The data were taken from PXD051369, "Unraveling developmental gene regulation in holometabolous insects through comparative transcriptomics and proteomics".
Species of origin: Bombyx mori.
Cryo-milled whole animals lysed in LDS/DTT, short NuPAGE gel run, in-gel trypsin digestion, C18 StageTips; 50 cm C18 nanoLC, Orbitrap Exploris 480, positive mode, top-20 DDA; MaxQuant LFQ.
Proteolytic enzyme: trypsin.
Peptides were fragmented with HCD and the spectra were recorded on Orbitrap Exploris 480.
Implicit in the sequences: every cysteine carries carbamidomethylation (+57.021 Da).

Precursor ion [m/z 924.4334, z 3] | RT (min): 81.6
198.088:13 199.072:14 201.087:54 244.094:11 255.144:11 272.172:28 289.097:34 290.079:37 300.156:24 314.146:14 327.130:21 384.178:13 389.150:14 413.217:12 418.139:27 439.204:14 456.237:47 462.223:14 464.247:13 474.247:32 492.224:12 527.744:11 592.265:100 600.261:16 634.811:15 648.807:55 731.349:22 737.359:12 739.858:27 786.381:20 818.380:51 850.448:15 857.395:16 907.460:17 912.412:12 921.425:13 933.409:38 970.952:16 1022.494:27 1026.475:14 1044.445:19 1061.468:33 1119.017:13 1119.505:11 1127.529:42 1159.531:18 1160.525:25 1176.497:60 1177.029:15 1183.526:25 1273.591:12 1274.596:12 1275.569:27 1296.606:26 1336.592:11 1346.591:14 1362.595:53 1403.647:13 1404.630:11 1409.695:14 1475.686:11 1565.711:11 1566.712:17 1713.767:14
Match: AEVYSHVHMELISVDQDSGAEW[Oxidation]PR (prob. 90%)
PTMs: oxidation on W22
Formula: C120H179N33O41S
Explained intensity: 56%
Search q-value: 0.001
Residues the ladder does not order: A1-E2, Y4-V7, G19-E21, P23-R24
Assignments:
198.088 13 n/a
199.072 14 n/a
201.087 54 b2
244.094 11 DQ internal
255.144 11 y2-NH3
272.172 28 y2
289.097 34 n/a
290.079 37 n/a
300.156 24 b3
314.146 14 n/a
327.130 21 n/a
384.178 13 n/a
389.150 14 n/a
413.217 12 n/a
418.139 27 n/a
439.204 14 n/a
456.237 47 y3-H2O
462.223 14 b8^2+
464.247 13 n/a
474.247 32 y3
492.224 12 n/a
527.744 11 b9^2+
592.265 100 b10^2+
600.261 16 n/a
634.811 15 n/a
648.807 55 b11^2+
731.349 22 y6
737.359 12 n/a
739.858 27 b13-H2O^2+
786.381 20 b7
818.380 51 y7
850.448 15 n/a
857.395 16 n/a
907.460 17 n/a
912.412 12 n/a
921.425 13 n/a
933.409 38 y8
970.952 16 n/a
1022.494 27 n/a
1026.475 14 n/a
1044.445 19 y9-NH3
1061.468 33 y9
1119.017 13 n/a
1119.505 11 n/a
1127.529 42 n/a
1159.531 18 n/a
1160.525 25 n/a
1176.497 60 y10
1177.029 15 n/a
1183.526 25 b10
1273.591 12 n/a
1274.596 12 n/a
1275.569 27 y11
1296.606 26 b11
1336.592 11 n/a
1346.591 14 n/a
1362.595 53 y12
1403.647 13 n/a
1404.630 11 n/a
1409.695 14 b12
1475.686 11 y13
1565.711 11 n/a
1566.712 17 n/a
1713.767 14 n/a